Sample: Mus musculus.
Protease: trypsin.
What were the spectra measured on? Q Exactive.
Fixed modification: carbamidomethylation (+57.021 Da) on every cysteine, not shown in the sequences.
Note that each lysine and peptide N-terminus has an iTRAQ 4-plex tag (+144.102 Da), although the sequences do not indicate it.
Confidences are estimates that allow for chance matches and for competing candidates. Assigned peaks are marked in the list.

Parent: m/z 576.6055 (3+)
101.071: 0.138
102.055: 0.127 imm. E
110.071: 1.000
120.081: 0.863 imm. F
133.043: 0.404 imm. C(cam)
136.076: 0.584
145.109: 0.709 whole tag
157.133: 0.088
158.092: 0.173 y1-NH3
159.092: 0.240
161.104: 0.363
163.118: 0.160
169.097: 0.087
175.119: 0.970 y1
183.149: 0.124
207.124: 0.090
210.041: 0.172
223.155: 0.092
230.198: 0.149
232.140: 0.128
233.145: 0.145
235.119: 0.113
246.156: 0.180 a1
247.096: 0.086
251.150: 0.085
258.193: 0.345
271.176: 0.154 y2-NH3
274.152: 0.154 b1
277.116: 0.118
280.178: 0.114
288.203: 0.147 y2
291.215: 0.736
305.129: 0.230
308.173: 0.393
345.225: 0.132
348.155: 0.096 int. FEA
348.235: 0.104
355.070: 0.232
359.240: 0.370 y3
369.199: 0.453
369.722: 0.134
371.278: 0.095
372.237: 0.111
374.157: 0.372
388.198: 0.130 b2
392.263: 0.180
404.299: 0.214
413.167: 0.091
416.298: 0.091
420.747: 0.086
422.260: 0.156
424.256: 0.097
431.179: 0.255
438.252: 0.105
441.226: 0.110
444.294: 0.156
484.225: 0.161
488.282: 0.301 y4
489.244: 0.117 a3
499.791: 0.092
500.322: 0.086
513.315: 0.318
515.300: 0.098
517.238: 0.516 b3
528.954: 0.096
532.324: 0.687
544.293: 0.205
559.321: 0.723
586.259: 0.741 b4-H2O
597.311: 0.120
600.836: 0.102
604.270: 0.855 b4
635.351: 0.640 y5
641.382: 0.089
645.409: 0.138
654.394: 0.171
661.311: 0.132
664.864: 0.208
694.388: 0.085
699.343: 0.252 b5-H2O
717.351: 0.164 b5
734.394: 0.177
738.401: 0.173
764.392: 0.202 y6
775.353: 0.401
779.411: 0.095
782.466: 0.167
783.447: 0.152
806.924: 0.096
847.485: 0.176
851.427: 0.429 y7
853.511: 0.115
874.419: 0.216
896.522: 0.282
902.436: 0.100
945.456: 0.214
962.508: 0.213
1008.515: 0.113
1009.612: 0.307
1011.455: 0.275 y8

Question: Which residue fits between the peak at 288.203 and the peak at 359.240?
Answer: For a gap of 71.037, the match is alanine (A), with residue mass 71.037.

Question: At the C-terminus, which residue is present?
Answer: That is arginine (R).

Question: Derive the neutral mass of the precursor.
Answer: 1726.795 Da; that is (m/z − 1.00728) times 3.

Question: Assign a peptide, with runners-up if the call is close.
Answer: ENESICSEFEAIR
Conf.: 99%